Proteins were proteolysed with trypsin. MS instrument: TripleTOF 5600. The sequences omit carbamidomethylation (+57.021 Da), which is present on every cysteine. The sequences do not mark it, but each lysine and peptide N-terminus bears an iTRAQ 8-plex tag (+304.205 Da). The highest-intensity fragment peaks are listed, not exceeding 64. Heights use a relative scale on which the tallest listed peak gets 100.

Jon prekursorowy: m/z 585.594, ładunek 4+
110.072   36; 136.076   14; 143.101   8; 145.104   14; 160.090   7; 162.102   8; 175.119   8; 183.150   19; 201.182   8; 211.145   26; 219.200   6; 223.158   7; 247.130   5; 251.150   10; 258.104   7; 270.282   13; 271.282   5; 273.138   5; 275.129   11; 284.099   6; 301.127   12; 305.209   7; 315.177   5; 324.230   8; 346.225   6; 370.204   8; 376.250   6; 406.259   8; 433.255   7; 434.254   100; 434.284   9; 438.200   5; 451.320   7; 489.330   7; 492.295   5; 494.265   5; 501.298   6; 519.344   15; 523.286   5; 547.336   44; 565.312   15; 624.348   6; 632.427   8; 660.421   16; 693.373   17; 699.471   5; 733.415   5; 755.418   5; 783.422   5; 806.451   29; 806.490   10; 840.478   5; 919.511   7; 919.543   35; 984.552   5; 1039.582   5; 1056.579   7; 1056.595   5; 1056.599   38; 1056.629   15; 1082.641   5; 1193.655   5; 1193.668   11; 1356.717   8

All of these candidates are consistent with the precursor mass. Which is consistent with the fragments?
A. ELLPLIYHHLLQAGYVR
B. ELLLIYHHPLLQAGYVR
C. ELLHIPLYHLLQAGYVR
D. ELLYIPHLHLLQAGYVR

The answer is A, ELLPLIYHHLLQAGYVR. Tally of matched b and y ions: 13 for A, 10 for B, 11 for C and 11 for D.

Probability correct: 99%
Ions assigned:
110.07	immonium H
136.08	immonium Y
175.12	y1
183.15	int LP-28
211.15	int LP
251.15	int HL
301.13	int YH
324.23	int LLP
406.26	a1
434.25	b1
492.30	int HLLQ
494.27	y4
519.34	a2
547.34	b2
565.31	y5
624.35	int PLIYH
632.43	a3
660.42	b3
693.37	y6
783.42	y13-17^2
806.45	y7
840.48	y14^2
919.54	y8
1039.58	y9-17
1056.60	y9
1193.66	y10
1356.72	y11